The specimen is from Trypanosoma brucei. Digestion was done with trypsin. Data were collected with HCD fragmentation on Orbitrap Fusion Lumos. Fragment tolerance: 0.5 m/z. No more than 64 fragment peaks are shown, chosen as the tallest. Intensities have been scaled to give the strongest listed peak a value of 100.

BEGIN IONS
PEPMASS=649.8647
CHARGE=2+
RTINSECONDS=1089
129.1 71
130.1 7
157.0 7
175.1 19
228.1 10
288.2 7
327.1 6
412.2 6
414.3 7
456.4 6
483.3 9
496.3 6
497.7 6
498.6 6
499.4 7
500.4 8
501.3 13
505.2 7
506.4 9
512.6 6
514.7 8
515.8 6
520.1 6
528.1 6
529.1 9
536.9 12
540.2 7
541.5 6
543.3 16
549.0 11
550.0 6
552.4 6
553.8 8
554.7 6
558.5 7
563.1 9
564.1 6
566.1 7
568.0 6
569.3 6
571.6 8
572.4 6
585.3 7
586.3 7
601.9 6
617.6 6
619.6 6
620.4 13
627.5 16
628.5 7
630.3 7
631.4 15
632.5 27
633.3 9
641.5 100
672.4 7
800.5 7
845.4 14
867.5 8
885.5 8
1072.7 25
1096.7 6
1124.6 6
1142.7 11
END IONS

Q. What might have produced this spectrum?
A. RKEEEKPNIR (0.99)

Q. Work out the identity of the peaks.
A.
129.1	a1
175.1	y1
627.5	y5
543.3	b4
1142.7	y9
563.1	b9 2+ or y9-H2O 2+
506.4	b8 2+
885.5	y7
867.5	y7-H2O
672.4	b5
800.5	b6
288.2	y2
414.3	b3
499.4	y4
628.5	y5 isotope
1096.7	a9

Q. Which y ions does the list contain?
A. y1, y2, y4, y5, y7 and y9.